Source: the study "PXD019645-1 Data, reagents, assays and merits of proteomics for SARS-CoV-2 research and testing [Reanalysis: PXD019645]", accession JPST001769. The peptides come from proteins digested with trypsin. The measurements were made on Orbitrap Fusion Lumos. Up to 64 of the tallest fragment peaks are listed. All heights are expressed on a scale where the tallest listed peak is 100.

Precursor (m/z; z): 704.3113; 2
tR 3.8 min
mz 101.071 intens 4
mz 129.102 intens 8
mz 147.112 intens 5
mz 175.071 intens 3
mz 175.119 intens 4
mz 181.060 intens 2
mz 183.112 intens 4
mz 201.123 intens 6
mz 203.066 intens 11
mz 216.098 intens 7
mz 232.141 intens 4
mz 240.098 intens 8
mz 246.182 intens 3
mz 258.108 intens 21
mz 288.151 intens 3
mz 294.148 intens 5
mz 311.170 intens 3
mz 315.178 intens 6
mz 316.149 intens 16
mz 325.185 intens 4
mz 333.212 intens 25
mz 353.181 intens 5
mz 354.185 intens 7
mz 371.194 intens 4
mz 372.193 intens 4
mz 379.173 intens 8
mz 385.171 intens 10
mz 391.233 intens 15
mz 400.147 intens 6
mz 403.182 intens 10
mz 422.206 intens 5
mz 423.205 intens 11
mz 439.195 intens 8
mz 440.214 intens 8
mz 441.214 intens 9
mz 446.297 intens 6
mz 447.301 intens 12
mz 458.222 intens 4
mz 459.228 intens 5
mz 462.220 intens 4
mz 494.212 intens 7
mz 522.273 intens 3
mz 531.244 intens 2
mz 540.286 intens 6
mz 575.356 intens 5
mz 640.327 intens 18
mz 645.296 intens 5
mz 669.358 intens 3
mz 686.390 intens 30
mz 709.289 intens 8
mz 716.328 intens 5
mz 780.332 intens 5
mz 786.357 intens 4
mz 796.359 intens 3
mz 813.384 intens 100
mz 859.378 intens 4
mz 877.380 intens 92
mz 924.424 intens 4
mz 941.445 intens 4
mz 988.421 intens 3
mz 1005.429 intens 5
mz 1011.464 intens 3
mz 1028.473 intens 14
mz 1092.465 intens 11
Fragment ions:
mz,ion
813.384,y8-CH4SO
877.380,y8
316.149,b3
1028.473,y10-CH4SO
1092.465,y10
203.066,b2
385.171,b4-H2O
403.182,b4
379.173,y3
439.195,y8(2+)
709.289,y6
494.212,y4
315.178,y3-CH4SO
716.328,y7-CH4SO
780.332,y7
1005.429,y9
645.296,y6-CH4SO
175.119,y1
786.357,b8
101.071,immonium Q
941.445,y9-CH4SO
859.378,y8-H2O
288.151,a3
175.071,a2
988.421,y9-NH3
531.244,b5
Suggested sequence: SDISQPASQDGM[Oxidation]R (99%)
Modified residues: oxidation on M12; Molecular formula: C54H90N18O24S; Intensity explained: 55%; Neutral mass: 1406.608 Da; Order not fixed by the main ion series: S1-D2, G11-M12